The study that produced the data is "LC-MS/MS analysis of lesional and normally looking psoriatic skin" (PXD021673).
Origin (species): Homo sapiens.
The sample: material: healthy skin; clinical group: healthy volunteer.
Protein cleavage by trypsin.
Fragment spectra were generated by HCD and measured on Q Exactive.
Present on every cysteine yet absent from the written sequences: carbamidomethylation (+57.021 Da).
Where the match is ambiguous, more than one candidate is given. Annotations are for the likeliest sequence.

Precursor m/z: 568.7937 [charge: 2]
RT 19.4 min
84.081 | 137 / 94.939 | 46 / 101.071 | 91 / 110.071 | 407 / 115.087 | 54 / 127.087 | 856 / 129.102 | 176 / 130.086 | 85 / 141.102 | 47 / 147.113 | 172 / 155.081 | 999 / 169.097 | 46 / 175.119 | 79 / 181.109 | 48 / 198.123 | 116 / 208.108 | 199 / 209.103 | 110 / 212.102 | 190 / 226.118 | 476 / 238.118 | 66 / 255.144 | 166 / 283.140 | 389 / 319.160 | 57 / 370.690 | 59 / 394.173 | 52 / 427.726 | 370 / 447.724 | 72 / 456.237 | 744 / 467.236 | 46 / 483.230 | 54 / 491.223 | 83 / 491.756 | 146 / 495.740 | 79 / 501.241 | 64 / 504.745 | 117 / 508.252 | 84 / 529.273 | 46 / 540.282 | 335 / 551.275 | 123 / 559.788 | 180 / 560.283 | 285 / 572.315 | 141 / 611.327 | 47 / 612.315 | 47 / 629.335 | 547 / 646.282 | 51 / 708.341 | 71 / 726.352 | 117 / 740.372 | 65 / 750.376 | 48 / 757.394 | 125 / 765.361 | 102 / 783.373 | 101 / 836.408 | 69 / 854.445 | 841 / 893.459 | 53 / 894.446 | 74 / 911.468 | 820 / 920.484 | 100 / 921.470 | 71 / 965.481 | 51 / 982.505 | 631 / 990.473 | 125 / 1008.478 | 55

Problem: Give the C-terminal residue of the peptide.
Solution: It is lysine (K).

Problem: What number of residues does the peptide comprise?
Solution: The peptide is 12 residues long.

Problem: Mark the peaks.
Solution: [(147.113, "y(1) +K"), (319.160, "y(3) +GD"), (572.315, "y(5) +PR"), (629.335, "y(6) +G"), (757.394, "y(7) +Q"), (854.445, "y(8) +P"), (427.726, "y(8) 2+"), (911.468, "y(9) +G"), (456.237, "y(9) 2+"), (982.505, "y(10) +A"), (491.756, "y(10) 2+"), (540.282, "y(11) 2+ +P"), (155.081, "b(2) +GP"), (226.118, "b(3) +A"), (283.140, "b(4) +G"), (508.252, "b(6) +PQ"), (990.473, "b(11)"), (495.740, "b(11) 2+"), (129.102, "y(1)-H2O"), (130.086, "y(1)-NH3"), (611.327, "y(6)-H2O"), (612.315, "y(6)-NH3"), (740.372, "y(7)-NH3"), (370.690, "y(7)-NH3 2+"), (893.459, "y(9)-H2O"), (894.446, "y(9)-NH3"), (447.724, "y(9)-NH3 2+"), (965.481, "y(10)-NH3"), (208.108, "b(3)-H2O"), (491.223, "b(6)-NH3"), (127.087, "a(2)"), (198.123, "a(3)"), (255.144, "a(4)"), (559.788, "p-H2O 2+"), (560.283, "p-NH3 2+"), (141.102, "int(PA-CO)"), (169.097, "int(PA)"), (84.081, "immonium K-NH3"), (101.071, "immonium Q")]

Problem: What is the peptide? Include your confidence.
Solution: GPAGPQGPRGDK, 99%

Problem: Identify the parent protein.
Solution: Collagen alpha-1(I) chain (COL1A1, P02452), residues 1085 to 1096.

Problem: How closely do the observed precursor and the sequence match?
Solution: m/z (calc) = 568.7940; error = -0.5 ppm.

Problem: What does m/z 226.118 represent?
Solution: The identity of the m/z 226.118 peak is b(3): the first 3 residues (GPA), charge 1+.

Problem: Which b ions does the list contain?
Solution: b2, b3, b4, b6 and b11.